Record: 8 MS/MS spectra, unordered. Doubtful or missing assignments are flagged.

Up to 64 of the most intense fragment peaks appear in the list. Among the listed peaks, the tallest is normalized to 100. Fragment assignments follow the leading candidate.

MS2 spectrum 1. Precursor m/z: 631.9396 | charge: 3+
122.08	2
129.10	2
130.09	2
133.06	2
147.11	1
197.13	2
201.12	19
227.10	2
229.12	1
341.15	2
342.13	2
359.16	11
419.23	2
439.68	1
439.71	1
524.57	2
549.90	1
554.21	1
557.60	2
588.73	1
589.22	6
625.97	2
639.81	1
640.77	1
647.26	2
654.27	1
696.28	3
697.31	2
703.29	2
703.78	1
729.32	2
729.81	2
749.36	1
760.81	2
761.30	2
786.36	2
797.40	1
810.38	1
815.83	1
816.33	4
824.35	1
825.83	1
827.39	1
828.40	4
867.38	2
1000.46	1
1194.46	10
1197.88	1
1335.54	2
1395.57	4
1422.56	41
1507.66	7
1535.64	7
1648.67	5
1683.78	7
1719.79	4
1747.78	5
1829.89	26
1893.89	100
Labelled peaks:
133.06 y1
201.12 a2
229.12 b2
341.15 y3-18
342.13 y3-17
359.16 y3
1194.46 b10
1422.56 b12
1507.66 a13
1535.64 b13
1648.67 y14-17
Suggested sequence: DIQQEIQDGEVEIPEN with a calcium ion in place of two protons (+37.947 Da) (unlocalised)
Posterior probability: 40%

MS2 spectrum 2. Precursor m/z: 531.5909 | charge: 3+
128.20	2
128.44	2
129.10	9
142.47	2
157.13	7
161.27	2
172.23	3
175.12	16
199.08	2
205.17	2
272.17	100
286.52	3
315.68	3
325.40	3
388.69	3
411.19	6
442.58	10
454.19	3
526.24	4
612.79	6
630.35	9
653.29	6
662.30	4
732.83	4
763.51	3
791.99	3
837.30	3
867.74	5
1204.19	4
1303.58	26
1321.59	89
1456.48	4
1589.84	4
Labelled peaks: none made
Suggested sequence: no confident match

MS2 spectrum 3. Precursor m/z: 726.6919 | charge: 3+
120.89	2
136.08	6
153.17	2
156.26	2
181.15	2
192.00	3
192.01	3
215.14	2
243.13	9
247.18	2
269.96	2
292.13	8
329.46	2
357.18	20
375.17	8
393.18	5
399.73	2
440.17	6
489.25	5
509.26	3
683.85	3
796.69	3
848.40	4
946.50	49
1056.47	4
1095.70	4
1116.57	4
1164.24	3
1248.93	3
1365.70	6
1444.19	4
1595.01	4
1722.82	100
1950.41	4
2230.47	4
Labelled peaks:
215.14 a2
243.13 b2
357.18 b3
1056.47 y10
1722.82 y16
Suggested sequence: IENVPEMPLVVSDSAEAVEK + a sodium ion in place of a proton (+21.982 Da) (site open)
Posterior probability: 40%

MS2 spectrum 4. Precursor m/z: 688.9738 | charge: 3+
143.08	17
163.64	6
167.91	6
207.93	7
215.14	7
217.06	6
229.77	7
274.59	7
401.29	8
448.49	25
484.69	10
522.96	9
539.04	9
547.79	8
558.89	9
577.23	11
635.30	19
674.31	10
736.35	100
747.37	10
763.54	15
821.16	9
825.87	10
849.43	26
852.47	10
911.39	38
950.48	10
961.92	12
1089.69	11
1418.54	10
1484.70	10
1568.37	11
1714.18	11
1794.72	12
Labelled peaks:
143.08 b2
215.14 TI internal
635.30 y6
736.35 y7
825.87 y16(2+)
849.43 y8
911.39 y19(2+)
950.48 y9
961.92 y20(2+)
Suggested sequence: AATGGGSSEGGNFTITSQDGTK + a sodium ion in place of a proton (+21.982 Da) (site open)
Posterior probability: 40%

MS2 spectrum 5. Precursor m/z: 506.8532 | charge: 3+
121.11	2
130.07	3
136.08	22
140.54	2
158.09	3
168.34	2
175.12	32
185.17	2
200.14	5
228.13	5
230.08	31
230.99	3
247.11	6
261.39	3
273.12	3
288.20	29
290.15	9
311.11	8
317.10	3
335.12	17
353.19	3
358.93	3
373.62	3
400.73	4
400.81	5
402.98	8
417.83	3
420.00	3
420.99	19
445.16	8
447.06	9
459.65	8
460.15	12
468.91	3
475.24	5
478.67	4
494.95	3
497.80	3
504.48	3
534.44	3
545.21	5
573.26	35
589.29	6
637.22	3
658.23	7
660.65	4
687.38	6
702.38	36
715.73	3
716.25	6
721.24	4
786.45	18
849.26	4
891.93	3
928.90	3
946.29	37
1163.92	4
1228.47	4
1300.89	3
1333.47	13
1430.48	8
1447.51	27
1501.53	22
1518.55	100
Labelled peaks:
136.08 immonium Y
158.09 a2
175.12 y1
273.12 a3
290.15 y2
445.16 y10(3+)
545.21 y8(2+)
573.26 y5
658.23 y10-18(2+)
946.29 b7
1333.47 y10
1430.48 y11-17
1447.51 y11
1518.55 precursor
Suggested sequence: ANDEYWEPGEDR with a calcium ion in place of two protons (+37.947 Da) (unlocalised)
Posterior probability: 90%

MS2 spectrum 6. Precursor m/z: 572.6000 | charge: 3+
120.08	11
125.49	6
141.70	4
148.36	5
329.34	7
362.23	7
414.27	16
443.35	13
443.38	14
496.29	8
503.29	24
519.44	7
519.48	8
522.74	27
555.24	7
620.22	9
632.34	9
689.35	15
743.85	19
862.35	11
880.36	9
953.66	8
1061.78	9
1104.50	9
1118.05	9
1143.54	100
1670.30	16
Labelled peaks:
120.08 immonium F
503.29 y5
522.74 y10(2+)
555.24 b5-18
632.34 y6
689.35 y7
862.35 b8-18
880.36 b8
1143.54 y11
Suggested sequence: ETDNIVADFGESAIGR with a sodium ion in place of a proton (+21.982 Da); the site is not settled
Posterior probability: 40%

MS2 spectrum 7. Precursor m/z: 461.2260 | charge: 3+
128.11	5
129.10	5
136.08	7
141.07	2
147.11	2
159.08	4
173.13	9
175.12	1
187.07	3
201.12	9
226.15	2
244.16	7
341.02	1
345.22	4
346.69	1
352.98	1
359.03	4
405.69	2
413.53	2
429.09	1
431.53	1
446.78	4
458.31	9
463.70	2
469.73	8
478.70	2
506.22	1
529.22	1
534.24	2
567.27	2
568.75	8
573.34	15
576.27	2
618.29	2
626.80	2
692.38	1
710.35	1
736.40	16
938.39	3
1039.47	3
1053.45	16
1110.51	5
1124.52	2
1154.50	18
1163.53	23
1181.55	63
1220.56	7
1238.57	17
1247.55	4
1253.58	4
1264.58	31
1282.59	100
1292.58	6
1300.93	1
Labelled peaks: none made
Suggested sequence: no confident match

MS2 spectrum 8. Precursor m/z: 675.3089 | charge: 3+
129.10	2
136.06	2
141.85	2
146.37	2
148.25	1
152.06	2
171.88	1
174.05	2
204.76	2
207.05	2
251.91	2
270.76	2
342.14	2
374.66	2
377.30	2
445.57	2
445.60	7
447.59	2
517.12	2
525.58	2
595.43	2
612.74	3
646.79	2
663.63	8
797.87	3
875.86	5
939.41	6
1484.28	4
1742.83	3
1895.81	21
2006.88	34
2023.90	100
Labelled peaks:
129.10 y1-18
612.74 b12(2+)
797.87 y15(2+)
939.41 b18(2+)
1895.81 y18
2023.90 precursor
Suggested sequence: KDGEEGEEAAVAAPEEVKK and a calcium ion in place of two protons (+37.947 Da), position not fixed by the fragments
Posterior probability: 40%

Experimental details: The sample under study is from Arabidopsis thaliana. Protein cleavage by trypsin. The experiment used Q Exactive as its mass spectrometer. Note that fragments of known charge are reported as if singly charged.